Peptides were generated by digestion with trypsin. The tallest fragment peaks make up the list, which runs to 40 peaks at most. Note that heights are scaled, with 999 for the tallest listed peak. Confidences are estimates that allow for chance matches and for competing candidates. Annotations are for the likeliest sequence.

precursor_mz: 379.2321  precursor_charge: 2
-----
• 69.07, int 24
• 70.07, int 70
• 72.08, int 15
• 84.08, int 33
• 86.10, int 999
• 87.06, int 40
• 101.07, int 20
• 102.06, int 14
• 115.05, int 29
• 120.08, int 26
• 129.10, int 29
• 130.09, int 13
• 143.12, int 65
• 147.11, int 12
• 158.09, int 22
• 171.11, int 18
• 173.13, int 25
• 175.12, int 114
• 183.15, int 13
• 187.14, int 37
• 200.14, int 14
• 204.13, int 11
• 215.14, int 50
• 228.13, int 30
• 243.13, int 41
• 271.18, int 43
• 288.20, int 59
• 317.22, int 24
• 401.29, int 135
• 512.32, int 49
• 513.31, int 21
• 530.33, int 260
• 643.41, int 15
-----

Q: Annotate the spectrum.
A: 175.12 (y1) | 288.20 (y2) | 401.29 (y3) | 530.33 (y4) | 643.41 (y5) | 115.05 (b2) | 228.13 (b3) | 158.09 (y1-NH3) | 271.18 (y2-NH3) | 512.32 (y4-H2O) | 87.06 (a2) | 200.14 (a3) | 143.12 (int(GI-CO)) | 171.11 (int(GI)) | 215.14 (int(IE-CO)) | 243.13 (int(IE)) | 86.10 (immonium L/I) | 102.06 (immonium E)

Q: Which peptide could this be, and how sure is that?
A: GGIEILR
Conf.: 99%
Other candidates: none

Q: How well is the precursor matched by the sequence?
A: Error in ppm: +0.3 (calculated m/z 379.2320).

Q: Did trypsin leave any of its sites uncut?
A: Count: 0.